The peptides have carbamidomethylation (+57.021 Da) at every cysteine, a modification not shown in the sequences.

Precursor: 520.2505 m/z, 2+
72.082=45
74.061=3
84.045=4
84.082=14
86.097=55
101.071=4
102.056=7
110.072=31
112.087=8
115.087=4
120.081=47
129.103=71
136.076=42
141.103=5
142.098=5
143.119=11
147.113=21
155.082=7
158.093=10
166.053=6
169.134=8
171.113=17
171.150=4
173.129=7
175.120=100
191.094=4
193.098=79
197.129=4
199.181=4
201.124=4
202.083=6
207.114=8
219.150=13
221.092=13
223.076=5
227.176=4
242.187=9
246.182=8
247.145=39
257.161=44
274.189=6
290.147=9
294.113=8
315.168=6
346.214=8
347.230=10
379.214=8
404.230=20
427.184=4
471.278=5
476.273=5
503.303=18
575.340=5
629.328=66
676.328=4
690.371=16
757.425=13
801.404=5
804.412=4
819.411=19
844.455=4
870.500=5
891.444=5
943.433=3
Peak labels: y1 at 147.113, y2 at 246.182, y3 at 347.230, y4 at 476.273, y5 at 575.340, y6 at 690.371, y7 at 819.411, b2 at 221.092, y1-H2O at 129.103, y7-H2O at 801.404, a2 at 193.098, imm V at 72.082, imm T at 74.061, imm E-H2O at 84.045, imm K-NH3 at 84.082, imm E at 102.056, imm Y at 136.076
Best hit: GYEDVETVK
Probability correct: 99%
Elemental formula: C45H70N10O18
Precursor error: -0.5 ppm
Cleavages seen: 7 of 8
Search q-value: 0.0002
From protein: 4-hydroxy-3-methylbut-2-enyl diphosphate reductase (ispH2, A0ABY3YZ21)
Organism: Streptomyces rimosus

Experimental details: The specimen is from Streptomyces rimosus subsp. rimosus. The sample: material: cells. Peptides were produced with trypsin as the protease. Data acquired on Q Exactive HF. The peak lists were processed by MaxQuant, which moves fragments of known charge to their 1+ m/z.